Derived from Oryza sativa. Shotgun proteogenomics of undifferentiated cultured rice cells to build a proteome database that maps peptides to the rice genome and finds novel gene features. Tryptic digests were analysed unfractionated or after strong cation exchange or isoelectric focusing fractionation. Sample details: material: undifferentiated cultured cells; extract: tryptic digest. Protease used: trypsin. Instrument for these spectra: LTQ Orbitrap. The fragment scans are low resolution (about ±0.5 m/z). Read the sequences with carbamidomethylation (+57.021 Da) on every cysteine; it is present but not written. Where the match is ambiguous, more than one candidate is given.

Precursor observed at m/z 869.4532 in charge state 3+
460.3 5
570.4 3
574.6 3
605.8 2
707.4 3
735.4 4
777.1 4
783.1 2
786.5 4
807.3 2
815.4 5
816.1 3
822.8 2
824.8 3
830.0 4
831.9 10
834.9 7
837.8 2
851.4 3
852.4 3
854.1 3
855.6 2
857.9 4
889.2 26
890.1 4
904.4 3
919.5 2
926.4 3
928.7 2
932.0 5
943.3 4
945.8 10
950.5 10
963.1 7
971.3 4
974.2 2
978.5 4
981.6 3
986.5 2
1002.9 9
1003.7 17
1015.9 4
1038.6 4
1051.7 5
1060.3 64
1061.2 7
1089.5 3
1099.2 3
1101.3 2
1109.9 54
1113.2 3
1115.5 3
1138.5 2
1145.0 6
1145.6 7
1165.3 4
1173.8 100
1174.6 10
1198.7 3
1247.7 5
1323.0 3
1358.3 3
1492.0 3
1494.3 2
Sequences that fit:
- LFGAVNDIFCLFQGHIENIASLK: secure
Mods: only the fixed ones
Error: +0.6 ppm
Matched intensity: 57%
Measured neutral mass: 2605.338 Da
Residues whose order the peaks leave open: G3-A4, L11-E17, I19-K23
Peak assignments: 735.4 [y13++], 815.4 [y14++], 831.9 [y22+++], 889.2 [y15++], 945.8 [y16++], 981.6 [b17++], 1002.9 [y17++], 1038.6 [b18++], 1060.3 [y18++], 1109.9 [y19++], 1173.8 [y21++]